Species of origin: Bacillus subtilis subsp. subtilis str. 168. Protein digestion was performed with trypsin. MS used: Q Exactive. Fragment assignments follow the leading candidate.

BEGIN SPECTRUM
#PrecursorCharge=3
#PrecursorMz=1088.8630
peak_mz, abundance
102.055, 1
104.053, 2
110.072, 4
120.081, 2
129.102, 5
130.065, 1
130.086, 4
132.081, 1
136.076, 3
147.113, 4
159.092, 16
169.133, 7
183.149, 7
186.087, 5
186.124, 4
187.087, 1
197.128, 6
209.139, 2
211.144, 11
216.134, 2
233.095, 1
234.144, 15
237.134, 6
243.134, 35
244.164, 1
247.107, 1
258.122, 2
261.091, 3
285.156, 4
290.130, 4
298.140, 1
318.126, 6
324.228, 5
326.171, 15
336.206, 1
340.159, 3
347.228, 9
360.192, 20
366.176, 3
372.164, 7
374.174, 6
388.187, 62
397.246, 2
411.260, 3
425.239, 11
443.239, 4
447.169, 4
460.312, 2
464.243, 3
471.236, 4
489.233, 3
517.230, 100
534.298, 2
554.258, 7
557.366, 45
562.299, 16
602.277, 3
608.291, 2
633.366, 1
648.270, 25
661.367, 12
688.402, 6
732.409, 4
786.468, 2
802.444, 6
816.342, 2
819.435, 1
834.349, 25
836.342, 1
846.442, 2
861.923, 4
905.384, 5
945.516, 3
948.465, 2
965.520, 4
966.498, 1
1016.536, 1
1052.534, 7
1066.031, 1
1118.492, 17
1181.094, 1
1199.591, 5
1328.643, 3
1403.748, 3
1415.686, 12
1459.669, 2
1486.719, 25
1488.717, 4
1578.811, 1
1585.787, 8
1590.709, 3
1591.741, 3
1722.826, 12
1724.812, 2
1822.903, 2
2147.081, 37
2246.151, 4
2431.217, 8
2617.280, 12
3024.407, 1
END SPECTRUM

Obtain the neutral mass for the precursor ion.
Neutral mass: 3263.567 Da; formula: (m/z − 1.00728) × 3.

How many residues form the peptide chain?
Number of residues: 28.

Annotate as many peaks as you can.
147.11 is y1 +K, 234.14 is y2 +S, 347.23 is y3 +L, 460.31 is y4 +L, 557.37 is y5 +P, 688.40 is y6 +M, 802.44 is y7 +N, 965.52 is y8 +Y, 1052.53 is y9 +S, 1199.59 is y10 +F, 1328.64 is y11 +E, 1415.69 is y12 +S, 1486.72 is y13 +A, 1585.79 is y14 +V, 1722.83 is y15 +H, 861.92 is y15(2+), 2147.08 is y19, 2246.15 is y20 +V, 2431.22 is y22 +AN, 2617.28 is y23 +W, 388.19 is b3 +[-17.0265]-QYI, 517.23 is b4 +E, 648.27 is b5 +M, 834.35 is b6 +W, 905.38 is b7 +A, 1118.49 is b9 +NV, 1459.67 is b25(2+), 129.10 is y1-H2O, 130.09 is y1-NH3, 216.13 is y2-H2O, 816.34 is b6-H2O, 247.11 is a2, 360.19 is a3, 489.23 is a4, 169.13 is internal VP-CO, 183.15 is internal PL-CO, 186.09 is internal AN, 197.13 is internal VP, 209.14 is internal VH-CO, 211.14 is internal PL, 233.10 is internal EM-CO, 237.13 is internal VH, 243.13 is internal IE, 258.12 is internal WA, 261.09 is internal EM, 285.16 is internal ANV, 290.13 is internal MW-CO, 318.13 is internal MW, 324.23 is internal PLL, 326.17 is internal PVE, 366.18 is internal EVH, 372.16 is internal WAN, 374.17 is internal IEM, 411.26 is internal PLLS, 425.24 is internal VPVE, 447.17 is internal EMW, 471.24 is internal WANV, 562.30 is internal PVEVH, 661.37 is internal PVEVHV, 102.06 is imm E, 104.05 is imm M, 110.07 is imm H, 120.08 is imm F, 136.08 is imm Y, 159.09 is imm W

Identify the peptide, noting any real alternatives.
[-17.0265]-QYIEMWANVPVEVHVASEFSYNMPLLSK - 0.99